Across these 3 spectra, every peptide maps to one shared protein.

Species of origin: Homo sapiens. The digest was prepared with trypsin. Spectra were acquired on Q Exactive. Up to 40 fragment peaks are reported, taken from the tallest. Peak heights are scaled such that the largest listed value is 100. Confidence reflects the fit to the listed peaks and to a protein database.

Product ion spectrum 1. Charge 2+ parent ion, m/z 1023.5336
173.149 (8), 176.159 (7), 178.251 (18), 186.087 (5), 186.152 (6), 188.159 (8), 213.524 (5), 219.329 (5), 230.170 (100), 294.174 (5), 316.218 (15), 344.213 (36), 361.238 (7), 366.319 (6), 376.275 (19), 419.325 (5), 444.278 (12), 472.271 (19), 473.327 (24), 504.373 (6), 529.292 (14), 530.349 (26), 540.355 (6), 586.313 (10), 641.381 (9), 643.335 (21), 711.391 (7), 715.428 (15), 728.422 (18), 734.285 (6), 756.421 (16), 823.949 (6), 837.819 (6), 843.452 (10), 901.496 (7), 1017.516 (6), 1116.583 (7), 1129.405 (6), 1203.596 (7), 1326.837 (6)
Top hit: [TMT6plex]-NQGGGLSSSGAGEGQGPK[TMT6plex] [confident, 99%]
Ion assignments: y1 (376.275) | y2 (473.327) | y3 (530.349) | y5 (715.428) | y7 (901.496) | y10 (1116.583) | b1 (344.213) | b2 (472.271) | b3 (529.292) | b4 (586.313) | b5 (643.335) | b6 (756.421) | b7 (843.452) | b9 (1017.516) | y4-NH3 (641.381) | a1 (316.218) | a2 (444.278) | a6 (728.422) | internal-QG (186.087) | cleaved tag (230.170)

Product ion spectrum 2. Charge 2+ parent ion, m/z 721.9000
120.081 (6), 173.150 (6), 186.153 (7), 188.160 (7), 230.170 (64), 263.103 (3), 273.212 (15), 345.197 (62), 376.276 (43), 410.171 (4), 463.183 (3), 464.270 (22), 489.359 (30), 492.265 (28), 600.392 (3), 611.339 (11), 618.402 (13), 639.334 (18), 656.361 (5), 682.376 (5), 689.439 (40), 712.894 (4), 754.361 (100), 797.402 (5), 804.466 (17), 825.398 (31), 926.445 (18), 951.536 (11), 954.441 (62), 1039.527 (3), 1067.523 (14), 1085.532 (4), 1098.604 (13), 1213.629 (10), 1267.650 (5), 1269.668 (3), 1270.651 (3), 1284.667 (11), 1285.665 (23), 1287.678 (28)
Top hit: [TMT6plex]-DFFDAEIK[TMT6plex] [confident, 99%]
Ion assignments: y1 (376.276) | y2 (489.359) | y3 (618.402) | y4 (689.439) | y5 (804.466) | y6 (951.536) | y7 (1098.604) | b1 (345.197) | b2 (492.265) | b3 (639.334) | b4 (754.361) | b5 (825.398) | b6 (954.441) | b7 (1067.523) | y3-H2O (600.392) | a2 (464.270) | a3 (611.339) | a5 (797.402) | a6 (926.445) | a7 (1039.527) | precursor-H2O^2 (712.894) | internal-FD (263.103) | internal-FFD (410.171) | internal-FDAE (463.183) | imm F (120.081) | cleaved tag (230.170)

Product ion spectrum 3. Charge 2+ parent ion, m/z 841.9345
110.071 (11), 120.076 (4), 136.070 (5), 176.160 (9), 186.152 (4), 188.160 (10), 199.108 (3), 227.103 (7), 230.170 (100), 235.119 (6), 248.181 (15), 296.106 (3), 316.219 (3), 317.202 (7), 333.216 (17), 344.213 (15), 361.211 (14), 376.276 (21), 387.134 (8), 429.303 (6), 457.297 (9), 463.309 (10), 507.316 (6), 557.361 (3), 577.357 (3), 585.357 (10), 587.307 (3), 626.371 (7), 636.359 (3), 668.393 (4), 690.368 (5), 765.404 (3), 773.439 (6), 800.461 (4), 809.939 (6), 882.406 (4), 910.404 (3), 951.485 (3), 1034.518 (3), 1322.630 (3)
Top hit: [TMT6plex]-NLQM[Oxidation]WEEMK[TMT6plex] [confident, 99%]
Ion assignments: y1 (376.276) | y2 (507.316) | y3 (636.359) | y4 (765.404) | y5 (951.485) | b1 (344.213) | b2 (457.297) | b3 (585.357) | y6-CH4SO (1034.518) | y8-NH3 (1322.630) | b4-CH4SO (668.393) | a1 (316.219) | a2 (429.303) | a3 (557.361) | precursor-CH4SO^2 (809.939) | cleaved tag (230.170)

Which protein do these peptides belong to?
Bifunctional glutamate/proline--tRNA ligase (EPRS1, P07814).